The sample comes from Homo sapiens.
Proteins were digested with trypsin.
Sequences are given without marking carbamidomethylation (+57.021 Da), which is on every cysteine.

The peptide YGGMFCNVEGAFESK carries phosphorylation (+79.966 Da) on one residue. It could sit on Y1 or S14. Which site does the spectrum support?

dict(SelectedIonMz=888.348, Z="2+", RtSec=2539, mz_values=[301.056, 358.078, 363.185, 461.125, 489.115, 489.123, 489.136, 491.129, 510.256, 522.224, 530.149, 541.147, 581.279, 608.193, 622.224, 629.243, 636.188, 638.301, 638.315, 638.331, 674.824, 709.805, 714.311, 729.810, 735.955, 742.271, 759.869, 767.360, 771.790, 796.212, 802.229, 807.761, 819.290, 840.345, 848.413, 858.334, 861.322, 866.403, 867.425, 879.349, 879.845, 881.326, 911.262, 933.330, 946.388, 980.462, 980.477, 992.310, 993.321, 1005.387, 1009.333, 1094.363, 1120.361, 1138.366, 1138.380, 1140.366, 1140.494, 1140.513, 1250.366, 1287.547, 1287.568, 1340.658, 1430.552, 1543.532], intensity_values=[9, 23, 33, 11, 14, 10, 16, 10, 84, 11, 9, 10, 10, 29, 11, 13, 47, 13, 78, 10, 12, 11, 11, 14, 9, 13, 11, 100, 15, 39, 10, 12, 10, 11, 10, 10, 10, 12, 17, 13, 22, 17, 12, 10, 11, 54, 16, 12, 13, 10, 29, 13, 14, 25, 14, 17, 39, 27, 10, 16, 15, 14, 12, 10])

Modification at Y1 explains y4 at 510.256, y6 at 638.315 and y7 at 767.360; modification at S14 does not. The modification is assigned to Y1: Y[Phospho]GGMFCNVEGAFESK.

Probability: 99%
Peak annotations: 301.06 b2, 358.08 b3, 363.19 y3, 461.13 a4, 489.12 b4, 510.26 y4, 608.19 a5, 636.19 b5, 638.32 y6, 709.81 y12²⁺, 729.81 y13-NH3²⁺, 767.36 y7, 796.21 b6, 848.41 y8-H2O, 879.35 prec-H2O²⁺, 879.85 prec-NH3²⁺, 980.46 y9, 992.31 b8-NH3, 993.32 b8-NH3 M+1, 1009.33 b8, 1120.36 b9-H2O, 1138.38 b9, 1140.49 y10, 1287.57 y11